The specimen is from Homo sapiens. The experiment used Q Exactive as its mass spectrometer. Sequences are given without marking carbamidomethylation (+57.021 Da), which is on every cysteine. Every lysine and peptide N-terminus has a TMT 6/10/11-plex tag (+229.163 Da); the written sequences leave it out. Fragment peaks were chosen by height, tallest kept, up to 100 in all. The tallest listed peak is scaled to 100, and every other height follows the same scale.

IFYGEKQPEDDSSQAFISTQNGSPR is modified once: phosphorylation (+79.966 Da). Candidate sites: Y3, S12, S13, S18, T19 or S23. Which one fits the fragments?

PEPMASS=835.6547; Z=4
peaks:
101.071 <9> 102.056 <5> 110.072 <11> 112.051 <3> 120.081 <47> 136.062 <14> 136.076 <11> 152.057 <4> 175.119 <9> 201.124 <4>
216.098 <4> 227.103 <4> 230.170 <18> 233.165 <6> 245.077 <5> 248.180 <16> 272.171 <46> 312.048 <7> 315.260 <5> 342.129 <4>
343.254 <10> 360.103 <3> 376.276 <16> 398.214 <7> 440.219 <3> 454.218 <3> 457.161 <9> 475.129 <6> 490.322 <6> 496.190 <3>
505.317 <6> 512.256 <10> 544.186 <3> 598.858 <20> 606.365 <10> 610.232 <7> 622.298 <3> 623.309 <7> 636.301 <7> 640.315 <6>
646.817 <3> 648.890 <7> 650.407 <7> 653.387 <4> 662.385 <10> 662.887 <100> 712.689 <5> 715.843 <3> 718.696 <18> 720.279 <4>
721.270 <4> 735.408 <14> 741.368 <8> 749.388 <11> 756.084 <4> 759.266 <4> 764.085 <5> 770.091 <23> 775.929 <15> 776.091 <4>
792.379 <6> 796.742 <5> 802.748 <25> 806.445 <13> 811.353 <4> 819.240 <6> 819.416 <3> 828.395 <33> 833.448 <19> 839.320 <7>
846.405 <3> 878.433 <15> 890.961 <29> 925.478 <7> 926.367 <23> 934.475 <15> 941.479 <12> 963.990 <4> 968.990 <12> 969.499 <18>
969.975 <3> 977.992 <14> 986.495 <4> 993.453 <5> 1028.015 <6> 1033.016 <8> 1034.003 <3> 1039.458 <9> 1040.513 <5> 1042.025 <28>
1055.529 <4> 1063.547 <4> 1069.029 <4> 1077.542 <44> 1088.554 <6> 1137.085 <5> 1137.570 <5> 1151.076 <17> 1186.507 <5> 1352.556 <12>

Answer: S23 (IFYGEKQPEDDSSQAFISTQNGS[Phospho]PR). The assignment to S23 agrees with y4 at 496.190 and y5 at 610.232, while the assignment to T19 does not. On the basis of y4 at 496.190 and y5 at 610.232, the site that fits is S23, not S18. Supporting ion data: y8 at 926.367, b14^2 at 1042.025 and b15^2 at 1077.542. Fit: S23, not S13.

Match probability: 0.99
Ion assignments:
175.119 y1
272.171 y2
496.190 y4
610.232 y5
926.367 y8
1039.458 y9
343.254 b1
490.322 b2
653.387 b3
598.858 b6^2
662.887 b7^2
775.929 b9^2
833.448 b10^2
890.961 b11^2
934.475 b12^2
977.992 b13^2
1042.025 b14^2
1077.542 b15^2
1151.076 b16^2
398.214 y4-H3PO4
512.256 y5-H3PO4
640.315 y6-H3PO4
720.279 y6-H2O
721.270 y6-NH3
741.368 y7-H3PO4
828.395 y8-H3PO4
941.479 y9-H3PO4
1088.554 y10-H3PO4
925.478 b12-H2O^2
968.990 b13-H2O^2
1033.016 b14-H2O^2
1069.029 b15-NH3^2
315.260 a1
201.124 int. IS
216.098 int. SQ
227.103 int. PE
245.077 int. ED
342.129 int. PED
360.103 int. EDD
457.161 int. PEDD
544.186 int. PEDDS
101.071 imm(Q)
102.056 imm(E)
120.081 imm(F)
136.076 imm(Y)
230.170 intact tag
969.499 b13-H2O^2 13C